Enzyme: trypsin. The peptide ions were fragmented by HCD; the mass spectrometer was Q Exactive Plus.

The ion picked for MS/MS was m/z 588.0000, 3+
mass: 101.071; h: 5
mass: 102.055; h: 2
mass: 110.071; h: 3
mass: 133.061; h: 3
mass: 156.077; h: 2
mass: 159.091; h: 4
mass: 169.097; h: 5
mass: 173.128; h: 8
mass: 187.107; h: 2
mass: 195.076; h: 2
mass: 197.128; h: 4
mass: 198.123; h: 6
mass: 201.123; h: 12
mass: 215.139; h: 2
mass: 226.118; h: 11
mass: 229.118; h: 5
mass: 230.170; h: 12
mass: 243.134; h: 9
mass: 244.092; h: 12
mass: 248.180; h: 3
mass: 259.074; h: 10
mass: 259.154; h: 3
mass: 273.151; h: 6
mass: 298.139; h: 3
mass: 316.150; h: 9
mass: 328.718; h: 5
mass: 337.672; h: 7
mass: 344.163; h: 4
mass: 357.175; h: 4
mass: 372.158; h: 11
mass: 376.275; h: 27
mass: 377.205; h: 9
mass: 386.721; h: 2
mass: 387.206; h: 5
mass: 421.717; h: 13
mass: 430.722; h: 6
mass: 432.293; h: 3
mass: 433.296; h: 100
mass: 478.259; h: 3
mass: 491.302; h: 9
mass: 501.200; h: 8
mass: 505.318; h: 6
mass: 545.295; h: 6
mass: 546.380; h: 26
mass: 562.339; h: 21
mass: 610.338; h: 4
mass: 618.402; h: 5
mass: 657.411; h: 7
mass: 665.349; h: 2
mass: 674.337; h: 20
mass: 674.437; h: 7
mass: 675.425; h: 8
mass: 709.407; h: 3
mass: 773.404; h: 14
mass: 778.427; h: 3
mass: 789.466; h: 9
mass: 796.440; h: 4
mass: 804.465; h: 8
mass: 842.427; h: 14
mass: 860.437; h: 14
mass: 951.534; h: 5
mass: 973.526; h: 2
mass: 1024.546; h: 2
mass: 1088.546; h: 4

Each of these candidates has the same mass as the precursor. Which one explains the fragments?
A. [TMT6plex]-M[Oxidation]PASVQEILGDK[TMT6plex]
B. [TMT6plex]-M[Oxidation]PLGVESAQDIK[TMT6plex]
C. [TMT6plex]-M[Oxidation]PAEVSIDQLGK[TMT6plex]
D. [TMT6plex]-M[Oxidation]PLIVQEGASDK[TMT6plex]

C. The matched b and y ions number 4 for A, 2 for B, 12 for C and 3 for D.

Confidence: very high, 99%
Identified fragments:
m/z 101.071: immonium Q
m/z 102.055: immonium E
m/z 169.097: int(PA)
m/z 173.128: int(SI-CO)
m/z 187.107: int(VS)
m/z 201.123: int(SI)
m/z 229.118: int(EV)
m/z 230.170: intact tag
m/z 244.092: int(DQ)
m/z 298.139: int(PAE)
m/z 316.150: int(EVS)
m/z 357.175: int(IDQ)
m/z 376.275: y(1)
m/z 377.205: b(1)
m/z 386.721: y(5)-NH3++
m/z 433.296: y(2)
m/z 545.295: b(3)
m/z 546.380: y(3)
m/z 610.338: b(4)-CH4SO
m/z 657.411: y(4)-NH3
m/z 674.337: b(4)
m/z 674.437: y(4)
m/z 709.407: b(5)-CH4SO
m/z 773.404: b(5)
m/z 789.466: y(5)
m/z 796.440: b(6)-CH4SO
m/z 842.427: b(6)-H2O
m/z 860.437: b(6)
m/z 973.526: b(7)
m/z 1024.546: b(8)-CH4SO
m/z 1088.546: b(8)